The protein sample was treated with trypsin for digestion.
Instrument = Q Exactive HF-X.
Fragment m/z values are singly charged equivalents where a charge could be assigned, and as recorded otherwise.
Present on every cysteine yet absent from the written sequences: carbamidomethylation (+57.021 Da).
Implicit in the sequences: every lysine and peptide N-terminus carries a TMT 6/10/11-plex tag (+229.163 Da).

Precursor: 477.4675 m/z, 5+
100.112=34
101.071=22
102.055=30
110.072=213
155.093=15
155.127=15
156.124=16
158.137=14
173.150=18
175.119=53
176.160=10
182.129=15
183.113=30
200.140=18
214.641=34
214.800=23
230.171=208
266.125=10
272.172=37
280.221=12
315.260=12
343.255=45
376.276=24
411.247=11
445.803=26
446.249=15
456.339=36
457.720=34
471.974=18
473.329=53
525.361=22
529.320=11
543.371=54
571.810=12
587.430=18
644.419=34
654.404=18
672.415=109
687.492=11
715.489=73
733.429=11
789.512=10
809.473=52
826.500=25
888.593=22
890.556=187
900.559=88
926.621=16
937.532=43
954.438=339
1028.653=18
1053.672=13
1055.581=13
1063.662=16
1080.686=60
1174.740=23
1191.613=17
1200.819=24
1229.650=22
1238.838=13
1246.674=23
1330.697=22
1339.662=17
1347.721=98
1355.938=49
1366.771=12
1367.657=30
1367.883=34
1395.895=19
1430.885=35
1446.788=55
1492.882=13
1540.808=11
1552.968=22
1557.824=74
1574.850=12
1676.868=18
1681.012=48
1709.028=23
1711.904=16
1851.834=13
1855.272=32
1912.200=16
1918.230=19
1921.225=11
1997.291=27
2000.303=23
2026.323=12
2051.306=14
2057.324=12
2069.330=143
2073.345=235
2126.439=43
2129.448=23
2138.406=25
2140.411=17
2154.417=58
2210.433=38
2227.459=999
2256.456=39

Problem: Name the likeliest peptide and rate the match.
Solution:
1. LLSEHQVTSSGDKDRPR: confident

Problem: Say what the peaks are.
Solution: y1 +R = 175.119; y2 +P = 272.172; y3^2 +R = 214.641; y5 +KD = 900.559; y9 = 1246.674; y10 +T = 1347.721; y11 +V = 1446.788; y12 +Q = 1574.850; y13 +H = 1711.904; b1 +L = 343.255; b2 +L = 456.339; b3 +S = 543.371; b4 +E = 672.415; b5 +H = 809.473; b6 +Q = 937.532; y3-NH3 = 411.247; y7-NH3 = 1055.581; y8-NH3^2 = 571.810; y9-NH3 = 1229.650; y10-NH3 = 1330.697; y12-NH3 = 1557.824; b3-H2O = 525.361; b4-H2O = 654.404; a1 = 315.260; a4 = 644.419; imm. Q = 101.071; imm. E = 102.055; imm. H = 110.072; tag ion = 230.171

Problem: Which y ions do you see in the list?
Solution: y1, y2, y3, y5, y9, y10, y11, y12 and y13.

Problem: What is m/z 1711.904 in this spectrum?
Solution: At m/z 1711.904: y13, corresponding to the last 13 residues (HQVTSSGDKDRPR), charge 1+.

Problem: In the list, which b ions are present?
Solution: b1, b2, b3, b4, b5 and b6.